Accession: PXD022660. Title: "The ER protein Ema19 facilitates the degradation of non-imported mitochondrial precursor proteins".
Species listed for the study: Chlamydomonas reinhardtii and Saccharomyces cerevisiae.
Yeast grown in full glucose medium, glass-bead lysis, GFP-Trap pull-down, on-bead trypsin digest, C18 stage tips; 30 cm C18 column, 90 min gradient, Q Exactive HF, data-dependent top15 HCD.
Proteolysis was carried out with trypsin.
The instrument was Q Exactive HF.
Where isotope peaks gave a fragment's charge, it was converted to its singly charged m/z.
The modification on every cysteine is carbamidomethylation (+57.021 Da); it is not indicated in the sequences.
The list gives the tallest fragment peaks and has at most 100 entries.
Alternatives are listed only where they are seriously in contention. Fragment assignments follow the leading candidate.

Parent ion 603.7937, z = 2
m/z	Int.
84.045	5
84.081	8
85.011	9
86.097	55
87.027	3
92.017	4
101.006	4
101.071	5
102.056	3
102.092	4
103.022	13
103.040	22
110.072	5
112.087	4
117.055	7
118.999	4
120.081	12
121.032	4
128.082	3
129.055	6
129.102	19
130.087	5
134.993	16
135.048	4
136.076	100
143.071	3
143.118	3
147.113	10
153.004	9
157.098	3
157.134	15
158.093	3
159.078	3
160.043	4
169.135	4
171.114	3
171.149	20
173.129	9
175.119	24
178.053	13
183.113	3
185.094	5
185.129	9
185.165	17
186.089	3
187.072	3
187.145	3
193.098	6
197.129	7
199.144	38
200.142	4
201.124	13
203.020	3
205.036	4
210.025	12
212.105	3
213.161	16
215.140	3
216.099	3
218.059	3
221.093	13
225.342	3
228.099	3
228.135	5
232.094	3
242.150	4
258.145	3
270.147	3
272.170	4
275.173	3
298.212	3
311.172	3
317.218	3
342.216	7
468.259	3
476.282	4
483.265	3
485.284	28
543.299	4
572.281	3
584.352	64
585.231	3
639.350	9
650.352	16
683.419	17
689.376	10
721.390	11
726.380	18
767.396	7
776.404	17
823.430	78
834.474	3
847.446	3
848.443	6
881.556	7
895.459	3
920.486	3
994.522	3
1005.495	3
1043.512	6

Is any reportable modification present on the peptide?
No modifications to list.

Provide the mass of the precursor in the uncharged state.
1205.573 Da, calculated as (m/z − 1.00728) × 2.

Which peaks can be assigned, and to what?
y1+ = 175.119, y4+ = 476.282, y5+ = 639.350, y6+ = 726.380, y7+ = 823.430, y9+ = 1043.512, b2+ = 221.093, y1-NH3+ = 158.093, y5-H2O++ = 311.172, a2+ = 193.098, imm L/I = 86.097, imm R-NH3 = 112.087, imm Y = 136.076

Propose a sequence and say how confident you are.
1) YGYPSYSTIR	near certain, 99%

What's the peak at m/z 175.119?
Peak m/z 175.119 -> y1+: the last residue (R), charge 1+.

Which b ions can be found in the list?
b2.